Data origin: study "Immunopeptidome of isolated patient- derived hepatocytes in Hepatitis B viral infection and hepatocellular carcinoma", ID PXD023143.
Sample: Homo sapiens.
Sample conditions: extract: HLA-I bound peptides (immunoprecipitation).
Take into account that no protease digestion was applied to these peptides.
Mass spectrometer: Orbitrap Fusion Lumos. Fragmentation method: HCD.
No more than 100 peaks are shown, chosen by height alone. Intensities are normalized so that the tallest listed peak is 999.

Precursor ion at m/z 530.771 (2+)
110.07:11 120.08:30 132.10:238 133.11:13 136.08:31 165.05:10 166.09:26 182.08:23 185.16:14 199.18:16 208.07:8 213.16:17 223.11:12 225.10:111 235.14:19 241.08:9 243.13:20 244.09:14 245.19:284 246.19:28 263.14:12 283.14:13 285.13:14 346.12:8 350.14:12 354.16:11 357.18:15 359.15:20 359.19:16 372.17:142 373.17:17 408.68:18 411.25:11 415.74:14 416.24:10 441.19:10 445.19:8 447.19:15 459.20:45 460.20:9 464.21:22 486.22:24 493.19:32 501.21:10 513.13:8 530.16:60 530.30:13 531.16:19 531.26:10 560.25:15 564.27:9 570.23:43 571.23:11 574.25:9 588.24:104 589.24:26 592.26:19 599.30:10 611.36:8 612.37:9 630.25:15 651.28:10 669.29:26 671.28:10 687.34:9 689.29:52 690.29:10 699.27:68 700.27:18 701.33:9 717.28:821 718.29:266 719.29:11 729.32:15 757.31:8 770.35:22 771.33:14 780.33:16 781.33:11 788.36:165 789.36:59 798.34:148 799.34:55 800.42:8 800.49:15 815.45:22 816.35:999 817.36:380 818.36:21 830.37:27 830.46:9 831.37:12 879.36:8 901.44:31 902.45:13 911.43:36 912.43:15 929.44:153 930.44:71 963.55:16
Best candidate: SHFSEEVLL
Assignment confidence: 0.99
Modified residues: none
Chemical formula: C48H73N11O16
Calculated monoisotopic mass: 1059.5237 Da
Explained intensity: 86%
Cleavages seen: 7 of 8
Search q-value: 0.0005
Protein's organism: Homo sapiens
Order not fixed by the main ion series: S1-H2
Assignments:
- b(7), 816.35
- b(6), 717.28
- b(7) M+1, 817.36
- y(2), 245.19
- b(6) M+1, 718.29
- y(1), 132.10
- a(7), 788.36
- b(8), 929.44
- b(7)-H2O, 798.34
- b(3), 372.17
- b(2), 225.10
- b(5), 588.24
- b(8) M+1, 930.44
- b(6)-H2O, 699.27
- a(7) M+1, 789.36
- b(7)-H2O M+1, 799.34
- a(6), 689.29
- b(4), 459.20
- b(5)-H2O, 570.23
- b(8)-H2O, 911.43
- int. FSEE, 493.19
- a(8), 901.44
- imm. F, 120.08
- y(2) M+1, 246.19
- b(5) M+1, 589.24
- b(7) M+2, 818.36
- b(6)++, 359.15
- b(6)-H2O M+1, 700.27
- b(7)++, 408.68
- b(3) M+1, 373.17
- int. VL, 213.16
- b(8)-H2O M+1, 912.43
- a(5), 560.25
- int. VL-CO, 185.16
- int. HF, 285.13
- a(8) M+1, 902.45
- y(1) M+1, 133.11
- b(6)-H2O++, 350.14
- b(3)-H2O, 354.16
- imm. H, 110.07
- b(6) M+2, 719.29
- b(5)-H2O M+1, 571.23
- b(4)-H2O, 441.19
- a(6) M+1, 690.29
- int. HFSE, 501.21
- b(4) M+1, 460.20
- int. SEEV, 445.19
- int. SEE, 346.12